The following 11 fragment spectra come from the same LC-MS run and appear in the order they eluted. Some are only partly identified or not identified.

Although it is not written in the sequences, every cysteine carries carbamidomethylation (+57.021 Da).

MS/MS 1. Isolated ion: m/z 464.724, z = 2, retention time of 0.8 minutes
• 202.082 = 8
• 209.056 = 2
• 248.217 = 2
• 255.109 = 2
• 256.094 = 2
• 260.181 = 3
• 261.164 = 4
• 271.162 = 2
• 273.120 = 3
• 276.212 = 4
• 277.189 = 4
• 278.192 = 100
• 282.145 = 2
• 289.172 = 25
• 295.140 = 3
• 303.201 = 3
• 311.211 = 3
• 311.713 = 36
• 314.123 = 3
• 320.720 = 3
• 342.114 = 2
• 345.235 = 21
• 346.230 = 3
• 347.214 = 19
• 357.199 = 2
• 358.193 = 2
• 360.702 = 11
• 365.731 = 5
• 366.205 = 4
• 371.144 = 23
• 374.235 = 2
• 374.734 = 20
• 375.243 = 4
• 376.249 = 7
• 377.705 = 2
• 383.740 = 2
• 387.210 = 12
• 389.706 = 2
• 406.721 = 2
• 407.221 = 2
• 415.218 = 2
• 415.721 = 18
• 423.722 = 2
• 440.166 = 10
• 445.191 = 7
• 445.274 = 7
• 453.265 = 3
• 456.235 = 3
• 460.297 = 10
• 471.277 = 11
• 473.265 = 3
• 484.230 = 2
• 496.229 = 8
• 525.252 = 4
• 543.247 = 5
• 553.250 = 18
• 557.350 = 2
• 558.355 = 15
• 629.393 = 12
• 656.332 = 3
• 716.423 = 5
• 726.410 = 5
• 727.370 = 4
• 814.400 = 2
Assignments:
ion	m/z
y3 +PQK[Label:2H(4)]	376.25
y4 +S[Phospho]	543.25
y5 +I	656.33
y6 +A	727.37
y7 +S	814.40
b2 +NS	202.08
b3 +A	273.12
y4-H3PO4	445.27
y5-H3PO4	558.36
y6-H3PO4	629.39
y7-H3PO4	716.42
b3-H2O	255.11
b3-NH3	256.09
Interpretation: NSAIS[Phospho]PQK[Label:2H(4)] (strong, 85%)
Bonds covered: 5 of 7; Protein's organism: Homo sapiens

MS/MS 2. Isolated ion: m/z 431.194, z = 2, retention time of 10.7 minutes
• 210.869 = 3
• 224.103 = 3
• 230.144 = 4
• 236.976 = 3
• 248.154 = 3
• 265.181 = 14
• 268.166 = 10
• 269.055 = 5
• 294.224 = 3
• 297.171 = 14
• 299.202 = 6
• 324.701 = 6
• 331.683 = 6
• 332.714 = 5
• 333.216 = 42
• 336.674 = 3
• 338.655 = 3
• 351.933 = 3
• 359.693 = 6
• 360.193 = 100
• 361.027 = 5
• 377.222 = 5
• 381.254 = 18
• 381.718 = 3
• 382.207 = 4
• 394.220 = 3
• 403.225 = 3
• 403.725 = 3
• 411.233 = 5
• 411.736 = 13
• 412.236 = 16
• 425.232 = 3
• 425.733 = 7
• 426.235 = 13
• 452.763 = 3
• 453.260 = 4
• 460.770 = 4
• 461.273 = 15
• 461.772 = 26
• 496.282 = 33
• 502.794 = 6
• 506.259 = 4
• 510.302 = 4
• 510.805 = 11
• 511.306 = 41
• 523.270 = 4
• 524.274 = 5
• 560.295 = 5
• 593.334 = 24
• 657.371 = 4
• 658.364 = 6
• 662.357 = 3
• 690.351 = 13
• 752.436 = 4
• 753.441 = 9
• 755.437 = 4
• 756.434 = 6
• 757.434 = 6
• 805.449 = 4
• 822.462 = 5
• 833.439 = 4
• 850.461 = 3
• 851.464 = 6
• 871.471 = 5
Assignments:
ion	m/z
y2 +LR[Label:13C(6)]	294.22
y3 +S	381.25
y4 +D	496.28
y5 +P	593.33
y5++	297.17
b2 +TS[Phospho]	269.06
y6-H3PO4	662.36
y6-H3PO4++	331.68
precursor-H3PO4++	382.21
Interpretation: TS[Phospho]PDSLR[Label:13C(6)] (strong, 95%)
Bonds covered: 4 of 6

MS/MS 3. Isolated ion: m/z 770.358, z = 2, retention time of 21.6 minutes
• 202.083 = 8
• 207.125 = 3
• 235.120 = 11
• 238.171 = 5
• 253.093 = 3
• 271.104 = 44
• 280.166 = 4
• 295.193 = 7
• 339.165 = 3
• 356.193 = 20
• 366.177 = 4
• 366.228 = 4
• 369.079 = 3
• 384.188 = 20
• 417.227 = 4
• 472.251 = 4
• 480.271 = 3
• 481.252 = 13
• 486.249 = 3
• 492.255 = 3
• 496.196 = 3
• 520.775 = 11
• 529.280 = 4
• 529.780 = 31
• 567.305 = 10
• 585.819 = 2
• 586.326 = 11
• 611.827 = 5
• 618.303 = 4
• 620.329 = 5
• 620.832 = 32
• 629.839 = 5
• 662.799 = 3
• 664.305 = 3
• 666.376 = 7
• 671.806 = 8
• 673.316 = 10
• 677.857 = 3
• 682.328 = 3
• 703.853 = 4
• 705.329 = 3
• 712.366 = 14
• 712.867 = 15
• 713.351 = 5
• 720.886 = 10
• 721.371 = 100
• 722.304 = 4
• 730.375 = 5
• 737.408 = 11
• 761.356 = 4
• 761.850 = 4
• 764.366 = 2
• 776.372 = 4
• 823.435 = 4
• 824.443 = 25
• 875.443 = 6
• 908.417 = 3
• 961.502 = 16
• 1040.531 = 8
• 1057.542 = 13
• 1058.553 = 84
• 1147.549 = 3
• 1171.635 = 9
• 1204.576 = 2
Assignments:
ion	m/z
y2 +SK[Label:2H(4)]	238.17
y3 +G	295.19
y4 +A	366.23
y5 +N	480.27
y6 +S	567.31
y7 +V	666.38
y8 +A	737.41
y9 +S	824.44
y10 +H	961.50
y10++	481.25
y11 +P	1058.55
y11++	529.78
y12 +L	1171.64
y12++	586.33
b2 +SN	202.08
b3 +S[Phospho]	369.08
y10-H2O++	472.25
y11-H2O	1040.53
y11-H2O++	520.78
y13-H3PO4++	620.83
y14-H3PO4++	677.86
b3-H3PO4	271.10
b4-H3PO4	384.19
b6-H3PO4	618.30
b7-H3PO4	705.33
b8-H3PO4	776.37
b9-H3PO4	875.44
b12-H3PO4	1147.55
b13-H3PO4	1204.58
precursor-H3PO4++	721.37
precursor-H2O++	761.36
precursor-NH3++	761.85
int(PH-CO)	207.13
int(PH)	235.12
int(PHSAV)	492.26
Interpretation: SNS[Phospho]LPHSAVSNAGSK[Label:2H(4)] (very strong, 98%)
Bonds covered: 12 of 14; Protein's organism: Homo sapiens

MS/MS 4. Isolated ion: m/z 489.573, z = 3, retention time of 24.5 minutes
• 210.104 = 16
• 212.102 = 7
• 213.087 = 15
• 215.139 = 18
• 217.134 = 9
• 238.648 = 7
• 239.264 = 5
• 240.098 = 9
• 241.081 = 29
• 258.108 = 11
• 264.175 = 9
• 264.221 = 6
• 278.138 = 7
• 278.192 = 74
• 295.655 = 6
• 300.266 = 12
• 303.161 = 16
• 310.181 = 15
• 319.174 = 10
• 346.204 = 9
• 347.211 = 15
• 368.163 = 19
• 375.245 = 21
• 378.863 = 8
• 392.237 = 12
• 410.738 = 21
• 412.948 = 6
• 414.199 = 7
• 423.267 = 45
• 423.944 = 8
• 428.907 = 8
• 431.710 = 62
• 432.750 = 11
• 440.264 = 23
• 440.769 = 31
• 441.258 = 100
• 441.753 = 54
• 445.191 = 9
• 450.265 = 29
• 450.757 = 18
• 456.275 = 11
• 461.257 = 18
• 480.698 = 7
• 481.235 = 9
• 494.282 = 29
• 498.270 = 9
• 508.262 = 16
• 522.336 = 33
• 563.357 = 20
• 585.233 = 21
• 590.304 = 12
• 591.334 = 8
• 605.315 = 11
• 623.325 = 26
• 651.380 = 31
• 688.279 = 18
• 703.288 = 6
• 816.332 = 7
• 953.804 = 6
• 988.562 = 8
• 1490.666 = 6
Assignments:
ion	m/z
y2 +ER[Label:13C(6)]	310.18
y3 +L	423.27
y4 +V	522.34
y5 +E	651.38
b2 +TR[Label:13C(6)]	264.18
b5 +S[Phospho]QE	688.28
b6 +Q	816.33
b4-H3PO4	461.26
b5-H3PO4	590.30
b5-H3PO4++	295.66
Interpretation: TR[Label:13C(6)]S[Phospho]QEQEVLER[Label:13C(6)] (strong, 90%) / T[Phospho]R[Label:13C(6)]SQEQEVLER[Label:13C(6)] (very weak, 5%)
Bonds covered: 6 of 10; Protein's organism: Homo sapiens

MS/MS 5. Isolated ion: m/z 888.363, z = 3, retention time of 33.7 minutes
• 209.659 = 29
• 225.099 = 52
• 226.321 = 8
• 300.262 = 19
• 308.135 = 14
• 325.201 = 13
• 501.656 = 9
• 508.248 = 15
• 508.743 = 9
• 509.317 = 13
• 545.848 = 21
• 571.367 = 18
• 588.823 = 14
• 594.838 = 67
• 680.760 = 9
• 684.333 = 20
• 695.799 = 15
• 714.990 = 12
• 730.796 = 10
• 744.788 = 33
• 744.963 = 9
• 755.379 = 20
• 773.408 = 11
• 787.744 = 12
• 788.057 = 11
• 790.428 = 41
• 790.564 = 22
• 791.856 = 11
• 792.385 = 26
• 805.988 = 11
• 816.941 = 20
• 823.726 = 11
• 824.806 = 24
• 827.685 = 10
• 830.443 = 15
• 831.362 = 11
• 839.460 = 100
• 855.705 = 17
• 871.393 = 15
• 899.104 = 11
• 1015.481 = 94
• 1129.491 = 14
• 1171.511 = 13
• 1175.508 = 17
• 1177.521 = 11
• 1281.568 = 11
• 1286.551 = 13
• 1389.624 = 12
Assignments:
ion	m/z
y3 +SSK[Label:2H(4)]	325.20
y6 +CAQ	684.33
y7 +A	755.38
y9 +PY	1015.48
y9++	508.25
y10 +C	1175.51
y19++	1129.49
b2 +SH	225.10
b11++	680.76
b12++ +Q	744.79
b13++ +C	824.81
y11-NH3	1286.55
b3-H3PO4	308.14
b12-H3PO4++	695.80
precursor-H3PO4+++	855.71
Interpretation: SHT[Phospho]GER[Label:13C(6)]PYACDQCPYACAQSSK[Label:2H(4)] (moderate, 75%) / S[Phospho]HTGER[Label:13C(6)]PYACDQCPYACAQSSK[Label:2H(4)] (very weak, 10%)
Protein's organism: Homo sapiens

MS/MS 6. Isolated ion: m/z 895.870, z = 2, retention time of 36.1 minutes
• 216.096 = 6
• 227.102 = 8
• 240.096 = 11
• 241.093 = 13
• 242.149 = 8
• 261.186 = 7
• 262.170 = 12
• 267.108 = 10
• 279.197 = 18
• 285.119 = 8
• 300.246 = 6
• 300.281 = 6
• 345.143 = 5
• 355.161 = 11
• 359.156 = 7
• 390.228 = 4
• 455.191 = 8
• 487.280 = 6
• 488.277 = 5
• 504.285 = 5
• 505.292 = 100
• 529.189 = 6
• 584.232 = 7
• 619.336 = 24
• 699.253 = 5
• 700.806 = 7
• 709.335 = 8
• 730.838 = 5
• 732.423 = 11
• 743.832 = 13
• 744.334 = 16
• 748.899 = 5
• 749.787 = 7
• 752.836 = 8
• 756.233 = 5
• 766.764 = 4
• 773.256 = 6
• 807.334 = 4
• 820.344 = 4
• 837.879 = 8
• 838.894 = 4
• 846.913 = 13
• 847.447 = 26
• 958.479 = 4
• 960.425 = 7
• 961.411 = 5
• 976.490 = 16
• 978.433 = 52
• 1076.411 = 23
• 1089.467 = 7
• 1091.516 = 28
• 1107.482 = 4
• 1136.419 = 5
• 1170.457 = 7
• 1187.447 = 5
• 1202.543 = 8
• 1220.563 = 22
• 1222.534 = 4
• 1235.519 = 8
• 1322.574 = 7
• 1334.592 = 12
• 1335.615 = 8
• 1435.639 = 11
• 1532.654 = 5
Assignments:
ion	m/z
y2 +QK[Label:2H(4)]	279.20
y4 +PE	505.29
y5 +N	619.34
y6 +L	732.42
y7 +D	847.45
y8 +E	976.49
y9 +D	1091.52
y10 +E	1220.56
y11 +N	1334.59
y12 +T	1435.64
y2-H2O	261.19
y2-NH3	262.17
y3-H2O	390.23
y4-H2O	487.28
y8-H2O	958.48
y10-H2O	1202.54
y13-H3PO4++	752.84
b4-H3PO4	359.16
int(TN)	216.10
int(PE)	227.10
int(TNE)	345.14
int(PEQ)	355.16
Interpretation: TSS[Phospho]TNEDEDLNPEQK[Label:2H(4)] (weak, 50%) / TS[Phospho]STNEDEDLNPEQK[Label:2H(4)] (very weak, 25%) / TSST[Phospho]NEDEDLNPEQK[Label:2H(4)] (very weak, 15%) / T[Phospho]SSTNEDEDLNPEQK[Label:2H(4)] (very weak, 10%)
Protein's organism: Homo sapiens

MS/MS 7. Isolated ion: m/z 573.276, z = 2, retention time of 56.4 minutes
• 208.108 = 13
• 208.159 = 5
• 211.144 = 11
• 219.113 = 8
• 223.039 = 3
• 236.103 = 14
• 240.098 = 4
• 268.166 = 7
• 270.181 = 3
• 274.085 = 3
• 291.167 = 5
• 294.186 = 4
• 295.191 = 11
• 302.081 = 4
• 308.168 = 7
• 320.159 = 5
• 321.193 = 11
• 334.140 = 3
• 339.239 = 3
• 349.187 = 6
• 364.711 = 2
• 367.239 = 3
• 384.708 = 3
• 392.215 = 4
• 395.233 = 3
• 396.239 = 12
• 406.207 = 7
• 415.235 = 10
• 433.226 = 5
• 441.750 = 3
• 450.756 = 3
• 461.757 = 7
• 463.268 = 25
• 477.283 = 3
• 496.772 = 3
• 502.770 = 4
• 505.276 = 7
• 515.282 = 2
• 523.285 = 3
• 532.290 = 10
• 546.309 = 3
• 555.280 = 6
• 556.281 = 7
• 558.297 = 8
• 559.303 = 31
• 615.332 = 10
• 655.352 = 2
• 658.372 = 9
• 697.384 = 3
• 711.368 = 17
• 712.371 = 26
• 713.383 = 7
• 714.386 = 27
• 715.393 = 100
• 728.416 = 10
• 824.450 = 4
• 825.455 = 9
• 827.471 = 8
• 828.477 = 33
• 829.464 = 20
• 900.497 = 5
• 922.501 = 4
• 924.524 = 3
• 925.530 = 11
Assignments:
ion	m/z
y3 +HDR[Label:13C(6)]	433.23
y4 +L	546.31
b2 +FA	219.11
b3 +T	320.16
y5-H3PO4	615.33
y5-H3PO4++	308.17
y6-H3PO4	728.42
y6-H3PO4++	364.71
y7-H3PO4	829.46
y8-H3PO4	900.50
y8-H3PO4++	450.76
b4-H2O	415.24
Interpretation: FATLS[Phospho]LHDR[Label:13C(6)] (strong, 90%)
Bonds covered: 4 of 8; Protein's organism: Homo sapiens

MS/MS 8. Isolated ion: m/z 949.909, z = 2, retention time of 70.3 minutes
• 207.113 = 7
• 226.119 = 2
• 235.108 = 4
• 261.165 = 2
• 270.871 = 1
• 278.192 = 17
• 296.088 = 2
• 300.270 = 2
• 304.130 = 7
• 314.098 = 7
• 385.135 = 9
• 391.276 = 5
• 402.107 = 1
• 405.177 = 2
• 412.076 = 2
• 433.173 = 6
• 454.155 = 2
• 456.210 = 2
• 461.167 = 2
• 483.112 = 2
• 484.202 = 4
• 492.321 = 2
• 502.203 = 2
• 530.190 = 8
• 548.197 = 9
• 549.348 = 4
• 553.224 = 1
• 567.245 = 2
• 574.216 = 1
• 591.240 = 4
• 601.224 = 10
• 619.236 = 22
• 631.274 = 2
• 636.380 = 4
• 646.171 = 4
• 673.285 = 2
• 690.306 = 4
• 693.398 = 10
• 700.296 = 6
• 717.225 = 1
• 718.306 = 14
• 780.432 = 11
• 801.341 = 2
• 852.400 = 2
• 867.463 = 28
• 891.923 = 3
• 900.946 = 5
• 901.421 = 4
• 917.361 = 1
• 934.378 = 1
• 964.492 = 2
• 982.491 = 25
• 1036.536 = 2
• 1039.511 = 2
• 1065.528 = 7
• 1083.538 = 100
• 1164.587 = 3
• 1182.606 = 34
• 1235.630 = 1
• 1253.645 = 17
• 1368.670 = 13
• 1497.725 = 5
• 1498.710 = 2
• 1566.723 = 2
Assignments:
ion	m/z
y2 +PR[Label:13C(6)]	278.19
y3 +L	391.28
y4 +T	492.32
y5 +G	549.35
y6 +S	636.38
y7 +G	693.40
y8 +S	780.43
y9 +S	867.46
y10 +D	982.49
y11 +T	1083.54
y12 +V	1182.61
y13 +A	1253.65
y14 +D	1368.67
y15 +E	1497.73
b2 +SF	235.11
b3 +S[Phospho]	402.11
b5 +ED	646.17
y2-NH3	261.17
y11-H2O	1065.53
y12-H2O	1164.59
y13-H2O	1235.63
y16-H3PO4	1566.72
b3-H3PO4	304.13
b4-H3PO4	433.17
b5-H3PO4	548.20
b6-H3PO4	619.24
b7-H3PO4	718.31
b9-H3PO4	934.38
a2	207.11
int(S[Phospho]ED)	412.08
int(S[Phospho]EDA)	483.11
Interpretation: SFS[Phospho]EDAVTDSSGSGTLPR[Label:13C(6)] (very strong, 98%)
Bonds covered: 15 of 17; Protein's organism: Homo sapiens

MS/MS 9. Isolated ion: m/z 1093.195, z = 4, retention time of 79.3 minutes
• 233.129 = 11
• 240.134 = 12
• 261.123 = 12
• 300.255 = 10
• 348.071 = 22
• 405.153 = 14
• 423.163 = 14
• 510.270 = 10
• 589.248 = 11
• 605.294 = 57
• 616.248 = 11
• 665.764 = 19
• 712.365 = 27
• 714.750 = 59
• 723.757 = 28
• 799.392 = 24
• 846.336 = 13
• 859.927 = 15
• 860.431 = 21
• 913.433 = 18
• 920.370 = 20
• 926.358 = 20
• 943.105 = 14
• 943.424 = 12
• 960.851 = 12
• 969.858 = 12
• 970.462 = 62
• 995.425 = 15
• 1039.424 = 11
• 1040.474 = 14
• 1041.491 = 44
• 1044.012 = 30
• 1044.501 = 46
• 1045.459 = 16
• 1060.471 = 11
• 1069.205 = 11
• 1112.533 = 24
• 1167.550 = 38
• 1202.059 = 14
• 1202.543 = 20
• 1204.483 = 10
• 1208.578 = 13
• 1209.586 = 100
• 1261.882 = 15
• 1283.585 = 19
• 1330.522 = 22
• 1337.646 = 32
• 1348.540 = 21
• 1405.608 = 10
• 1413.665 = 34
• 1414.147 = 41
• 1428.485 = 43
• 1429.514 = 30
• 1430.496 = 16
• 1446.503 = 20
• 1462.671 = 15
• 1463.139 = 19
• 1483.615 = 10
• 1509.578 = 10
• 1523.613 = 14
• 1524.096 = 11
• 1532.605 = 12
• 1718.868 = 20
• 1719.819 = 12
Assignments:
ion	m/z
y7	712.37
y8 +S	799.39
y9 +N	913.43
y10 +G	970.46
y11 +A	1041.49
y12 +A	1112.53
y13 +P	1209.59
y13++	605.29
y15 +GA	1337.65
y19	1718.87
y19++	859.93
y24++	1167.55
b11	1446.50
b11++	723.76
y25-H3PO4++	1202.06
y26-H3PO4++	1283.59
y27-NH3++	1405.61
y28-H3PO4++	1413.67
b4-H3PO4	423.16
b7-H3PO4	846.34
b11-H3PO4	1348.54
b11-H2O	1428.49
b11-H2O++	714.75
b15-H3PO4++	969.86
int(PY-CO)	233.13
int(APA)	240.13
int(PY)	261.12
int(PGQVGA)	510.27
y19++ 13C	860.43
Interpretation: ESHS[Phospho]PYYHSYDPYYS[Phospho]PSYMHPGQVGAPAAGNSGSTQGMK[Label:2H(4)] (moderate, 75%) / ES[Phospho]HSPYYHSYDPYYS[Phospho]PSYMHPGQVGAPAAGNSGSTQGMK[Label:2H(4)] (very weak, 10%)
Protein's organism: Homo sapiens

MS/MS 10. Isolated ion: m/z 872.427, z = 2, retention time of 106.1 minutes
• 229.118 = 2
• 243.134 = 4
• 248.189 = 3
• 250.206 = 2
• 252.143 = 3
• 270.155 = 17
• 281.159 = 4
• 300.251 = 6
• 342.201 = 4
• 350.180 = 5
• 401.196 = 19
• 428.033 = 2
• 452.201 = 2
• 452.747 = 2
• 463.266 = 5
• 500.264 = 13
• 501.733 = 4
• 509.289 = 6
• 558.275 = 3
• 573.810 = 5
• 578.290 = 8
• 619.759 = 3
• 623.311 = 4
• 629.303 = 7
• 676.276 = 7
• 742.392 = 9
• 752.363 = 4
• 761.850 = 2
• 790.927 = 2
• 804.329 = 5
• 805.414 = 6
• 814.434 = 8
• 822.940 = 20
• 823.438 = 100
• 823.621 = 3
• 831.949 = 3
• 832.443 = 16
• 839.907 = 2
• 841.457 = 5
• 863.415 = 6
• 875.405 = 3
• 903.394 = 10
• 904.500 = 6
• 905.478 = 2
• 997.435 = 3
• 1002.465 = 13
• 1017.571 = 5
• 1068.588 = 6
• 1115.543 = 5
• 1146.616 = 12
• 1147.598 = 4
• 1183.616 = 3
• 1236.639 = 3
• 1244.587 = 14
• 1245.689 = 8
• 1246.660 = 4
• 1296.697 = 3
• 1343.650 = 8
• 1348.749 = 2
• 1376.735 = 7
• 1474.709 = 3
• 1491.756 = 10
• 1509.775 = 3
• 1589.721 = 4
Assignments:
ion	m/z
y9	1115.54
y9++	558.28
y10 +E	1244.59
y9-H3PO4	1017.57
y9-H3PO4++	509.29
y10-H3PO4	1146.62
y10-H3PO4++	573.81
precursor-H3PO4++	823.44
Interpretation: LSEGLEGTK[Label:2H(4)]YS[Phospho]NVMK[Label:2H(4)] (very weak, 30%) / LSEGLEGT[Phospho]K[Label:2H(4)]YSNVMK[Label:2H(4)] (very weak, 20%)

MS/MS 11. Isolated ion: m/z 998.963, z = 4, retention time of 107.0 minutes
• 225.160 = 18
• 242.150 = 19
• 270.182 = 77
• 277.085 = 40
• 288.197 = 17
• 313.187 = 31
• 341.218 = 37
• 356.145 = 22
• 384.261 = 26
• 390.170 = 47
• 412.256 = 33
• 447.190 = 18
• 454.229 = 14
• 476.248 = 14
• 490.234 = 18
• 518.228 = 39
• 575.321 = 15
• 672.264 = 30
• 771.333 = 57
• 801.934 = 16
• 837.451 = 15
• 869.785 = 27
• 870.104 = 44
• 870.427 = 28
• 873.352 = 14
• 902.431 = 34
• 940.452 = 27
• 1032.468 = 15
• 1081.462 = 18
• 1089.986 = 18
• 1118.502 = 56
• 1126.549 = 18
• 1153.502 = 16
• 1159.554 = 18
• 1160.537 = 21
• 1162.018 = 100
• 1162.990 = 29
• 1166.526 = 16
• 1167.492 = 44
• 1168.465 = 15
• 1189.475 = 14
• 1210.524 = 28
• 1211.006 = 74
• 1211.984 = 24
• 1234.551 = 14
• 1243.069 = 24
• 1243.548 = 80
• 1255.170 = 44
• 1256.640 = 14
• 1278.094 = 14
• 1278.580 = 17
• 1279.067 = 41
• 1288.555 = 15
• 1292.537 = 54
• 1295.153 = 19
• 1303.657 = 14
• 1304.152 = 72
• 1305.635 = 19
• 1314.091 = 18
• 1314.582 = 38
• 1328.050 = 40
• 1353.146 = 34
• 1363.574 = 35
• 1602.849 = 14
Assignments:
ion	m/z
y2 +HK[Label:2H(4)]	288.20
y14	1602.85
y14++	801.93
y23++	1353.15
y23+++	902.43
b2 +M[Oxidation]E	277.09
b3 +L	390.17
b4 +G	447.19
b5 +A	518.23
b12	1288.56
y23-H3PO4++	1304.15
b5-CH4SO	454.23
a5	490.23
int(LGA)	242.15
int(PEE)	356.15
int(PEEMGQ)	672.26
Interpretation: M[Oxidation]ELGAPEEMGQVPPLDS[Phospho]R[Label:13C(6)]PSS[Phospho]PALYFTHDASLVHK[Label:2H(4)] (weak, 40%) / M[Oxidation]ELGAPEEMGQVPPLDSR[Label:13C(6)]PS[Phospho]S[Phospho]PALYFTHDASLVHK[Label:2H(4)] (very weak, 25%) / M[Oxidation]ELGAPEEMGQVPPLDS[Phospho]R[Label:13C(6)]PS[Phospho]SPALYFTHDASLVHK[Label:2H(4)] (very weak, 10%)

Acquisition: In terms of species, the sample is from Homo sapiens. Experimental condition: strain: Jurkat (CD22BBz CAR clone) co-incubated with NALM6; material: cells; time: 15 min co-incubation; extract: phosphopeptides (TiO2 and Fe-NTA enrichment); fraction: high pH fraction 5. Proteins were cut into peptides with trypsin. Instrument: Q Exactive HF-X; fragmentation: HCD.